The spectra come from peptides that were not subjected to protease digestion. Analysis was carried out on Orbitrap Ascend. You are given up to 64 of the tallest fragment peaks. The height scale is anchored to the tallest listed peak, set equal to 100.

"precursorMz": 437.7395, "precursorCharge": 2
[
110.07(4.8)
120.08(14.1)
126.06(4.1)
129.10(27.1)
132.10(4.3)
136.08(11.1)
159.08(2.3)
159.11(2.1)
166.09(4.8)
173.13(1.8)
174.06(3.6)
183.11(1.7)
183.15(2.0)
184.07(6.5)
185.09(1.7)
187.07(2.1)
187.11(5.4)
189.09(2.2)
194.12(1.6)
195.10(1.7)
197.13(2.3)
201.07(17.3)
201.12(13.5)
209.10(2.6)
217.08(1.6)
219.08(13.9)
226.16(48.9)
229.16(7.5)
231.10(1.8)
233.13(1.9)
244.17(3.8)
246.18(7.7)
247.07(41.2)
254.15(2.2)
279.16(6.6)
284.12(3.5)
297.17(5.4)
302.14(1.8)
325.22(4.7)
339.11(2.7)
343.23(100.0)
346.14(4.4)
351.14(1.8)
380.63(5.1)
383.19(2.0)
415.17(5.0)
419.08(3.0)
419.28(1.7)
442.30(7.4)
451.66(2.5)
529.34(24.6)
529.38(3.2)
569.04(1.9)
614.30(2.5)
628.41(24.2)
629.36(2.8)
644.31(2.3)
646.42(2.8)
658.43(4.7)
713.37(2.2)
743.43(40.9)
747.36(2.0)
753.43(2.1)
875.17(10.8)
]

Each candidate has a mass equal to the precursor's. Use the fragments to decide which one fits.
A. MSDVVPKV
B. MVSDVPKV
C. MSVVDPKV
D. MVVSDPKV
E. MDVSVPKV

E: MDVSVPKV.

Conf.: very high, 99%
Matched peaks:
m/z 343.23: y(3)
m/z 226.16: int PK
m/z 247.07: b(2)
m/z 743.43: y(7)
m/z 529.34: y(5)
m/z 628.41: y(6)
m/z 219.08: a(2)
m/z 246.18: y(2)
m/z 229.16: y(2)-NH3
m/z 442.30: y(4)
m/z 187.11: int VS
m/z 415.17: b(4)-H2O
m/z 325.22: y(3)-H2O
m/z 346.14: b(3)
m/z 284.12: int DVS-H2O
m/z 197.13: int VP
m/z 159.11: int VS-CO
m/z 302.14: int DVS